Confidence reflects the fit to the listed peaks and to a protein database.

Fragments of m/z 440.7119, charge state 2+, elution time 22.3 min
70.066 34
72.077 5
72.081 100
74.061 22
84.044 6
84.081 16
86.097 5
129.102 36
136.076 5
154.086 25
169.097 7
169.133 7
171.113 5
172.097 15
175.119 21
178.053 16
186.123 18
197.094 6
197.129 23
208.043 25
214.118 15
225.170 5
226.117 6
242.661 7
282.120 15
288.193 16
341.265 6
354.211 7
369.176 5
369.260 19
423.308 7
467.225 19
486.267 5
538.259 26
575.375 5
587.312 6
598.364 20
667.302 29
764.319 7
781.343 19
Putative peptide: VNEAYER
Conf.: secure, 99%
Alternative assignments: none in contention
Cleavages seen: 5 of 6
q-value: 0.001
Protein: alcohol dehydrogenase (NADP(+)) (RAM_02285, A0A9R0U5V7)
Observed mass: 879.409 Da
Order not shown by the fragments: Y5-E6
Fragment assignments: 72.081 = imm. V | 84.044 = imm. E-H2O | 136.076 = imm. Y | 175.119 = y1+ | 186.123 = a2+ | 197.094 = b2-NH3+ | 214.118 = b2+ | 467.225 = y3+ | 538.259 = y4+ | 667.302 = y5+ | 764.319 = y6-NH3+ | 781.343 = y6+

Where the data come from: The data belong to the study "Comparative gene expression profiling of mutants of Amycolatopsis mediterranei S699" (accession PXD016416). The biological source of the sample is Amycolatopsis mediterranei S699. Sample details: material: cells. Proteins were cut into peptides with trypsin. Analysis was carried out on Q Exactive.